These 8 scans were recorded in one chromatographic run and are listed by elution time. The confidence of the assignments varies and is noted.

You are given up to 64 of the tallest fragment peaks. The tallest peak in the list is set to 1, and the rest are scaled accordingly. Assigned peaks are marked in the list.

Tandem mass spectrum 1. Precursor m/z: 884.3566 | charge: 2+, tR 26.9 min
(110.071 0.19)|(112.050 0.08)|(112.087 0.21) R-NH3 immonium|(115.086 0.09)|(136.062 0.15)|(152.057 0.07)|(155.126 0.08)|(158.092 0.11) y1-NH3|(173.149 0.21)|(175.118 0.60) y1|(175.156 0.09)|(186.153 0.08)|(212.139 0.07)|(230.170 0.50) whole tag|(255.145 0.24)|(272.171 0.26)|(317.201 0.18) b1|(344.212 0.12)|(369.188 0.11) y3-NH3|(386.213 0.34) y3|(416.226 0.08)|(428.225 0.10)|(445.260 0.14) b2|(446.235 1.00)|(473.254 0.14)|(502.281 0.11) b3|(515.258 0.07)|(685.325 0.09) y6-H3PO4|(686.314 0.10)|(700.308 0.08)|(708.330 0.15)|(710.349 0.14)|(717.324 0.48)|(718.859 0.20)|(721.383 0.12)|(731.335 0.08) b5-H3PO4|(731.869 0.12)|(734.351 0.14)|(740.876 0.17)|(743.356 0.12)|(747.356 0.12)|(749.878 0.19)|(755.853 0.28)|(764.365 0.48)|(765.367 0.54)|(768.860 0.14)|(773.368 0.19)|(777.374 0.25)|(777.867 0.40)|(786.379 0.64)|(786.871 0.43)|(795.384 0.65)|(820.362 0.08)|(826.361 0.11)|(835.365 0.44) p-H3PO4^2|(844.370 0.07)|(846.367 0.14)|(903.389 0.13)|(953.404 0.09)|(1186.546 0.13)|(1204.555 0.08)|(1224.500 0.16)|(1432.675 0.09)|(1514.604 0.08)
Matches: {"(+229.16)-SQGC(+57.02)S(+79.97)RET(+79.97)SPNR": 0.55, "(+229.16)-SQGC(+57.02)S(+79.97)RETS(+79.97)PNR": 0.35}
Positional isomers that this scan does not fully resolve.

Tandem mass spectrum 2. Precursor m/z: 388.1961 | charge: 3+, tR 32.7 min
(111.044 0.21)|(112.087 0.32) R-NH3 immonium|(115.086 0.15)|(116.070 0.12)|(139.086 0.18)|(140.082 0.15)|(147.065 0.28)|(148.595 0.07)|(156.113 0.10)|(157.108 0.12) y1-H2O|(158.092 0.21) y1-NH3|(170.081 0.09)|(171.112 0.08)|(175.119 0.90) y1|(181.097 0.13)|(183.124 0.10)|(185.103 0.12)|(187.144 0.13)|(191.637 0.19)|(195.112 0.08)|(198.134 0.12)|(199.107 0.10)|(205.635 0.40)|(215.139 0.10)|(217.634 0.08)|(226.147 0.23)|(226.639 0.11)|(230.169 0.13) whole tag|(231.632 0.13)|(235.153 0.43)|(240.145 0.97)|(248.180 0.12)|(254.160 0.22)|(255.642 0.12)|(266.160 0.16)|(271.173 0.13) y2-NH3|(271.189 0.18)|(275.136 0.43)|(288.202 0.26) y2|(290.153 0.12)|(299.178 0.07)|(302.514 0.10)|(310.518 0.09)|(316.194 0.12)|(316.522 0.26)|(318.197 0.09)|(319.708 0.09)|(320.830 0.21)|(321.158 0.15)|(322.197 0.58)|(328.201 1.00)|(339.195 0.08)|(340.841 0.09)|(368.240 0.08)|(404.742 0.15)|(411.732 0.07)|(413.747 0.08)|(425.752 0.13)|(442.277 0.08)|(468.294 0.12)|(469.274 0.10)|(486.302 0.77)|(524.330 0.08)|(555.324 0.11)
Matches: {"(+229.16)-YSS(+79.97)DLIR": 0.45, "(+229.16)-YS(+79.97)SDLIR": 0.40}
Positional isomers that this scan does not fully resolve.

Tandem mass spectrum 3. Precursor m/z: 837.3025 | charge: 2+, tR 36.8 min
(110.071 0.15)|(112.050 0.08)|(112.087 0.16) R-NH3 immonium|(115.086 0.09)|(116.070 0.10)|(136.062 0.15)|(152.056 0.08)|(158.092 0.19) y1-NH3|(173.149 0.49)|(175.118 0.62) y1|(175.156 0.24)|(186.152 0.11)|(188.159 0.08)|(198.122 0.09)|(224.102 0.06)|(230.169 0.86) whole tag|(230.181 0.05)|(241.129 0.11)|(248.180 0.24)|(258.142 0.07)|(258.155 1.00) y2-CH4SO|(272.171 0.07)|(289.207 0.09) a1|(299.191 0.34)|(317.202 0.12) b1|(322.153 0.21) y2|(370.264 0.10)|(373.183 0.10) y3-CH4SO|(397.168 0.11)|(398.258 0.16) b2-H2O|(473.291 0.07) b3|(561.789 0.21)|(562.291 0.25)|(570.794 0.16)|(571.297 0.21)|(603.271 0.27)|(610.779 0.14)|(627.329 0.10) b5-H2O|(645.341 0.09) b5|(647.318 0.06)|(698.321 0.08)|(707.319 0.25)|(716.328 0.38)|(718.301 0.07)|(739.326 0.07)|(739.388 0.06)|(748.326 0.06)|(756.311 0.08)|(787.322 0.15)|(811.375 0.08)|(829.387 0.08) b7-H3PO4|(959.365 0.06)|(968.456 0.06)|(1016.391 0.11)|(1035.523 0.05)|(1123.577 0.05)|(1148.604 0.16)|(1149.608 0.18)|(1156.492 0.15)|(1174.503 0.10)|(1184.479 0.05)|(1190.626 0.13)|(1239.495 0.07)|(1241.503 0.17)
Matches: {"(+229.16)-SVGGDS(+79.97)DT(+79.97)EDM(+15.99)R": 0.85, "(+229.16)-S(+79.97)VGGDSDT(+79.97)EDM(+15.99)R": 0.10}
Positional isomers that this scan does not fully resolve.

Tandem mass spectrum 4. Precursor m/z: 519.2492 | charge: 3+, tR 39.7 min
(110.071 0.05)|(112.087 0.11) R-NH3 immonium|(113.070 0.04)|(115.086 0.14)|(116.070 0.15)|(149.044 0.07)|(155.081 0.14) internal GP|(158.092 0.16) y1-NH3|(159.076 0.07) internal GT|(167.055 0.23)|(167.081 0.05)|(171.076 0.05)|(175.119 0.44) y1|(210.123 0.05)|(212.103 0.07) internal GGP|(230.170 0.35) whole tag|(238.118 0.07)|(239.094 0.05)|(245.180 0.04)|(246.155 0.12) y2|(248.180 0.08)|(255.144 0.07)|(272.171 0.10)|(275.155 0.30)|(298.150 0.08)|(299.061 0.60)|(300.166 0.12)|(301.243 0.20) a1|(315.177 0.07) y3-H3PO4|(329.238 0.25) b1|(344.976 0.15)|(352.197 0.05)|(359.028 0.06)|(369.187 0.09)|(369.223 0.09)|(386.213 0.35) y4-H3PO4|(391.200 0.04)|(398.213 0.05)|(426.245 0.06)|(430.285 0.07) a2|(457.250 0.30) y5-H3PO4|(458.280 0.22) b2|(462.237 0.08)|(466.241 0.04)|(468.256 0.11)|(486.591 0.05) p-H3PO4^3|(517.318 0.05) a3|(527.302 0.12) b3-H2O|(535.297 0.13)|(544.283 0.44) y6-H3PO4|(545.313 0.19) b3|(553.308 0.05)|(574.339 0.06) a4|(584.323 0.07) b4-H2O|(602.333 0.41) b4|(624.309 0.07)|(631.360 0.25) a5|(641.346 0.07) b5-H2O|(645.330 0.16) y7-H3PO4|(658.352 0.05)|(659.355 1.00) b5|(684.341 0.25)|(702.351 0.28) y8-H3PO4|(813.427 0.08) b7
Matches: {"(+229.16)-VESGGPGTSAAS(+79.97)AR": 0.98}

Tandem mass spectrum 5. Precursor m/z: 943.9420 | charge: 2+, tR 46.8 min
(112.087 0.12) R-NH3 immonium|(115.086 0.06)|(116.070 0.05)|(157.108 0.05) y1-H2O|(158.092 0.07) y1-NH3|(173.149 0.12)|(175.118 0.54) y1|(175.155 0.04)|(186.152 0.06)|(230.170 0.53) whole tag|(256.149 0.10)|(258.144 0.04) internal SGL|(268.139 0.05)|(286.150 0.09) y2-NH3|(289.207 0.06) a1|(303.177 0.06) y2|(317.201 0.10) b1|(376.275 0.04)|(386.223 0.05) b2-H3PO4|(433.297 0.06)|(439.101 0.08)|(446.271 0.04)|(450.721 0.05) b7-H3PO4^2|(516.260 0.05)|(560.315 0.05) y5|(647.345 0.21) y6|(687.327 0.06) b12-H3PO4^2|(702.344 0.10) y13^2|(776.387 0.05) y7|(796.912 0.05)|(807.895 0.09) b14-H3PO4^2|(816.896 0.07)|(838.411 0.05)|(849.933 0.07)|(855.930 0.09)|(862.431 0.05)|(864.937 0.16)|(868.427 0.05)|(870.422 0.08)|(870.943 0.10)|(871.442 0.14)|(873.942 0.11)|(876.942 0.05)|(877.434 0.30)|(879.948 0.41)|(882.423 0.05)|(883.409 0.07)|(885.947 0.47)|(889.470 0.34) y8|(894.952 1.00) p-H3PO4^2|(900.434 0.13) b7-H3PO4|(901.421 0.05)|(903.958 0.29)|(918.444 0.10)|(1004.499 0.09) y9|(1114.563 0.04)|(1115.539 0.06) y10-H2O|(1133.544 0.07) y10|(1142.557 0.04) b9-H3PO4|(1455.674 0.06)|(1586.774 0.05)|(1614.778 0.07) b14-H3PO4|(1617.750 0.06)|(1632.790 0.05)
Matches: {"(+229.16)-SS(+79.97)GGREDLESSGLQR": 0.95}

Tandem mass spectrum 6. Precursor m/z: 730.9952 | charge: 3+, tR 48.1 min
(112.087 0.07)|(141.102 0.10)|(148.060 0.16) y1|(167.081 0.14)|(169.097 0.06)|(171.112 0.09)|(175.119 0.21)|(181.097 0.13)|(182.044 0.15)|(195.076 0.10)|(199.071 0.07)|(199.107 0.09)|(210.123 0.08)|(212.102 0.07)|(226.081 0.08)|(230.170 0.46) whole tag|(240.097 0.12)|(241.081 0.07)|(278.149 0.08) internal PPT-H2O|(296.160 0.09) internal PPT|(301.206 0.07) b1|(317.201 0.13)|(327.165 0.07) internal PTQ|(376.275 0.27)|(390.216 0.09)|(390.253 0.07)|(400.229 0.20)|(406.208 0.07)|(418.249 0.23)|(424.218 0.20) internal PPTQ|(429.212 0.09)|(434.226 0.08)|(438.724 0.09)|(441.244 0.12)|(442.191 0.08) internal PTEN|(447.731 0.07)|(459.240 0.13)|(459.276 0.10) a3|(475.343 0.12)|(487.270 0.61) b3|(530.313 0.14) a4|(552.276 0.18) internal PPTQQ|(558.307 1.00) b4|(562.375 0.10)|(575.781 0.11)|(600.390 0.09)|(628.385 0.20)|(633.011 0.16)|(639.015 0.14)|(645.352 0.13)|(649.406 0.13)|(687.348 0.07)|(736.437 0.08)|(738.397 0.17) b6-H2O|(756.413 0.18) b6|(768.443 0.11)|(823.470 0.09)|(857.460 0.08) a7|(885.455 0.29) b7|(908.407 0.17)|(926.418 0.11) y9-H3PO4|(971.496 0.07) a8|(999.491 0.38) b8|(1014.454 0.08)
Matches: {"(+229.16)-AGEAPTENPAPPTQQS(+79.97)SAE": 0.45, "(+229.16)-AGEAPTENPAPPTQQSS(+79.97)AE": 0.30, "(+229.16)-AGEAPTENPAPPT(+79.97)QQSSAE": 0.15}
Positional isomers that this scan does not fully resolve.

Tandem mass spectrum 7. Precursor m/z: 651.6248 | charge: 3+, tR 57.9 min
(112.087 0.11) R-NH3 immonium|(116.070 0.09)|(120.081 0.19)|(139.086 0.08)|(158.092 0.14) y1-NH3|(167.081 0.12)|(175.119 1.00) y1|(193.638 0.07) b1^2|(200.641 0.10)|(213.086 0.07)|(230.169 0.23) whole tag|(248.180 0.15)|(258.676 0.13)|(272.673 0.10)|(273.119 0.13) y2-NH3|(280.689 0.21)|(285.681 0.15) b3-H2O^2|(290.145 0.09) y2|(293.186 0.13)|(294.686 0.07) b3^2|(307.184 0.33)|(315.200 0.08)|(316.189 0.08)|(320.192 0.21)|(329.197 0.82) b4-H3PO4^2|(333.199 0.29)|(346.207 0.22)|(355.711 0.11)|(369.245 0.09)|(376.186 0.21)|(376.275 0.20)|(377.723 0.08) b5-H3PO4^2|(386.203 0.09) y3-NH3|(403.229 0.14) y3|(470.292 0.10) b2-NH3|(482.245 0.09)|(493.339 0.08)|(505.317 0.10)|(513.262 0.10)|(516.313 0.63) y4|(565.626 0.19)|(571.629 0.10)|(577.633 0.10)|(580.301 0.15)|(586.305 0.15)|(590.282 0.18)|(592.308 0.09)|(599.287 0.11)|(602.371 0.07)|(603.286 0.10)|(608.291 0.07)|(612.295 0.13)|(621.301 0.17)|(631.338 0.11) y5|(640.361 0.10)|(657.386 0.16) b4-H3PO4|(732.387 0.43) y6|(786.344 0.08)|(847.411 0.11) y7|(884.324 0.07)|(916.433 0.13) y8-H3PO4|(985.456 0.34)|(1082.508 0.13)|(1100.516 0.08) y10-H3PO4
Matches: {"(+229.16)-RTTS(+79.97)PSS(+79.97)DTDLLDR": 0.70, "(+229.16)-RTT(+79.97)SPSS(+79.97)DTDLLDR": 0.15, "(+229.16)-RTTS(+79.97)PS(+79.97)SDTDLLDR": 0.10}
Positional isomers that this scan does not fully resolve.

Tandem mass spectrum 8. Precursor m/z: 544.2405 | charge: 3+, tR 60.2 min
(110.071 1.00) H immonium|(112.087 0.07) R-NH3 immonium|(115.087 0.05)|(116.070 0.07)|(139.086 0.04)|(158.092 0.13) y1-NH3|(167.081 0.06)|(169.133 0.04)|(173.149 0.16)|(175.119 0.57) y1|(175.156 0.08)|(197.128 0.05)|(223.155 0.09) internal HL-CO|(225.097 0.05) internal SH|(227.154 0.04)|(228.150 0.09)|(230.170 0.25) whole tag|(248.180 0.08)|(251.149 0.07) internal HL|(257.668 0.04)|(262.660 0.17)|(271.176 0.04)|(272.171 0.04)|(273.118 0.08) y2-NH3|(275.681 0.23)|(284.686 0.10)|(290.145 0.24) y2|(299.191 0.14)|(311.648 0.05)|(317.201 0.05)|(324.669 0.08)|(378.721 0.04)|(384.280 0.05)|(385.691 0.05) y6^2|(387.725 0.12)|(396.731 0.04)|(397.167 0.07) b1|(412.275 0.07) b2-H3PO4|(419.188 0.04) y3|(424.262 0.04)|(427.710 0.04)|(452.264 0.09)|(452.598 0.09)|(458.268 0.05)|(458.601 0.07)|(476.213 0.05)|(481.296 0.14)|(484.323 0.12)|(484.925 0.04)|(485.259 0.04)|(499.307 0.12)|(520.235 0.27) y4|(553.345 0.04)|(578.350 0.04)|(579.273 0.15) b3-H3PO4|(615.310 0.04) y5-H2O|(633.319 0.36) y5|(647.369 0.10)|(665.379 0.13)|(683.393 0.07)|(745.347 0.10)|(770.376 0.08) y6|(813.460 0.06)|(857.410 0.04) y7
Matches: {"(+229.16)-S(+79.97)LS(+79.97)PSHLTEDR": 0.85, "(+229.16)-S(+79.97)LSPS(+79.97)HLTEDR": 0.10}
Positional isomers that this scan does not fully resolve.

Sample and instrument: Species of origin: Homo sapiens. Sample details: material: biliary tract cancer cells; strain: KKU-100; time: 15 min; extract: Fe(III)-IMAC phosphopeptide enrichment. Digestion was done with trypsin. Measurements were performed with Q Exactive as the instrument.